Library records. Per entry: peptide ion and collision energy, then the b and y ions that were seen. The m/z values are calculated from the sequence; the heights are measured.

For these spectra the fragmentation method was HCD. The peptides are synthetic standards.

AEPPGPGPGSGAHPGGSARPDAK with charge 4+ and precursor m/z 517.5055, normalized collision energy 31
147.113 : 4 y1
218.150 : 36 y2
298.140 : 54 b3
452.214 : 38 b5
478.251 : 41 y10^2
487.911 : 52 y16^3
539.269 : 33 y18^3
546.781 : 5 y11^2
558.276 : 20 y19^3
590.627 : 100 y20^3
606.288 : 18 b7
610.810 : 7 y13^2
617.291 : 10 b21^3
654.326 : 15 y14^2
682.837 : 26 y15^2
731.363 : 40 y16^2
759.874 : 31 y17^2
760.362 : 26 b9
808.400 : 9 y18^2
836.911 : 13 y19^2
955.496 : 15 y10

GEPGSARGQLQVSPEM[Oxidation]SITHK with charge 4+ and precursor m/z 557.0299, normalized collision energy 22
147.113 : 1 y1
187.071 : 26 b2
284.124 : 1 b3
341.146 : 1 b4
366.689 : 2 y6^2
385.219 : 1 y3
479.737 : 6 y8^2
505.261 : 1 y13^3
523.253 : 3 y9^2
572.787 : 2 y10^2
576.302 : 1 y15^3
585.336 : 2 y5
599.981 : 2 y16^3
628.991 : 1 y17^3
647.999 : 7 y18^3
680.349 : 100 y19^3
732.371 : 1 y6
958.466 : 4 y8
1045.498 : 1 y9

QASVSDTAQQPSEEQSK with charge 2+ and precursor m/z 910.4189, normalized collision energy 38
147.113 : 4 y1
200.103 : 35 b2
234.145 : 14 y2
287.135 : 14 b3
362.203 : 10 y3
473.235 : 10 b5
491.246 : 18 y4
588.262 : 2 b6
620.289 : 9 y5
689.310 : 4 b7
707.321 : 9 y6
804.373 : 100 y7
932.432 : 5 y8
1060.491 : 2 y9
1131.528 : 7 y10
1232.575 : 6 y11
1347.602 : 3 y12
1434.634 : 8 y13

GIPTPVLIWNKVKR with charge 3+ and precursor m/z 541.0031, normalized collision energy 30
171.113 : 23 b2
175.119 : 5 y1
268.166 : 1 b3
303.214 : 1 y2
322.714 : 1 y5^2
402.282 : 2 y3
415.753 : 2 y6^2
472.295 : 1 y7^2
528.837 : 9 y8^2
530.377 : 1 y4
578.372 : 3 y9^2
626.898 : 100 y10^2
644.420 : 3 y5
677.422 : 11 y11^2
678.419 : 2 b7
725.948 : 39 y12^2
830.500 : 7 y6
943.584 : 4 y7
1056.668 : 3 y8
1155.736 : 1 y9
1252.789 : 3 y10

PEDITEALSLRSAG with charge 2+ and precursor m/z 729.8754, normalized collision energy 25
147.076 : 1 y2
227.103 : 51 b2
234.108 : 6 y3
342.130 : 84 b3
390.210 : 29 y4
455.214 : 72 b4
503.294 : 23 y5
556.261 : 27 b5
590.326 : 91 y6
613.325 : 44 b11^2
656.841 : 26 b12^2
681.349 : 1 y13^2
685.304 : 27 b6
692.359 : 42 b13^2
703.410 : 60 y7
756.341 : 33 b7
774.447 : 67 y8
869.425 : 23 b8
903.489 : 51 y9
956.457 : 7 b9
1004.537 : 100 y10
1069.541 : 2 b10
1117.621 : 16 y11
1225.642 : 4 b11
1232.648 : 42 y12
1361.691 : 10 y13

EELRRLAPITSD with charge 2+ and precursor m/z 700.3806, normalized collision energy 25
221.077 : 5 y2
322.124 : 8 y3
434.754 : 3 b7^2
528.278 : 3 b4
532.261 : 20 y5
539.822 : 9 b9^2
571.338 : 100 y10^2
590.346 : 7 b10^2
603.298 : 5 y6
633.862 : 28 b11^2
635.859 : 31 y11^2
684.379 : 3 b5
868.500 : 7 b7
872.484 : 3 y8

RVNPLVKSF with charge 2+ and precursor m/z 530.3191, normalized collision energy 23
166.086 : 10 y1
253.118 : 33 y2
290.682 : 3 b5^2
340.216 : 4 b6^2
370.220 : 7 b3
381.213 : 35 y3
404.264 : 6 b7^2
447.780 : 76 b8^2
480.282 : 6 y4
580.357 : 22 b5
679.425 : 100 b6
690.419 : 4 y6
807.520 : 41 b7

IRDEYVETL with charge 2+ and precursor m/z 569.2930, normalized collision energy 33
132.102 : 29 y1
233.150 : 47 y2
270.192 : 3 b2
339.166 : 2 b5^2
362.192 : 1 y3
385.219 : 3 b3
388.701 : 1 b6^2
503.746 : 2 b8^2
514.262 : 19 b4
677.325 : 60 b5
776.394 : 64 b6
905.436 : 100 b7
1006.484 : 14 b8
1024.495 : 1 y8

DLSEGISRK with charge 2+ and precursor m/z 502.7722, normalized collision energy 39
147.113 : 4 y1
229.118 : 33 b2
252.169 : 1 y4^2
280.679 : 5 y5^2
303.214 : 3 y2
316.150 : 8 b3
345.201 : 3 y6^2
388.717 : 15 y7^2
390.246 : 20 y3
445.259 : 4 y8^2
502.214 : 1 b5
503.330 : 8 y4
560.352 : 81 y5
689.394 : 33 y6
776.426 : 100 y7

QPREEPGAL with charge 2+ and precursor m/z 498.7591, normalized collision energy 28
132.102 : 100 y1
203.139 : 38 y2
226.119 : 13 b2
260.160 : 3 y3
357.213 : 51 y4
369.182 : 4 b6^2
382.220 : 1 b3
397.693 : 19 b7^2
433.212 : 63 b8^2
511.262 : 2 b4
640.305 : 42 b5
737.358 : 6 b6
771.400 : 3 y7
794.379 : 57 b7
865.416 : 75 b8
868.452 : 7 y8

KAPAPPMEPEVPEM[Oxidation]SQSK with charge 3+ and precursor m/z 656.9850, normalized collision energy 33
147.113 : 5 y1
200.139 : 2 b2
233.145 : 3 b5^2
234.145 : 4 y2
281.671 : 5 b6^2
297.192 : 1 b3
362.203 : 1 y3
368.229 : 12 b4
411.687 : 44 y7^2
449.235 : 7 y4
460.239 : 3 b9^2
461.221 : 3 y8^2
465.282 : 10 b5
524.760 : 2 b10^2
574.269 : 10 y10^2
596.271 : 9 y5
693.375 : 14 b7
725.313 : 8 y6
801.363 : 4 y14^2
804.376 : 5 b15^2
822.366 : 100 y7
921.435 : 12 y8
1048.513 : 30 b10
1050.477 : 4 y9

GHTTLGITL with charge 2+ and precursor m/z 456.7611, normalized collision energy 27
132.102 : 43 y1
195.088 : 12 b2
233.150 : 100 y2
284.148 : 1 b6^2
296.135 : 8 b3
340.690 : 1 b7^2
391.214 : 16 b8^2
397.183 : 5 b4
510.267 : 12 b5
567.289 : 59 b6
680.373 : 67 b7
781.420 : 17 b8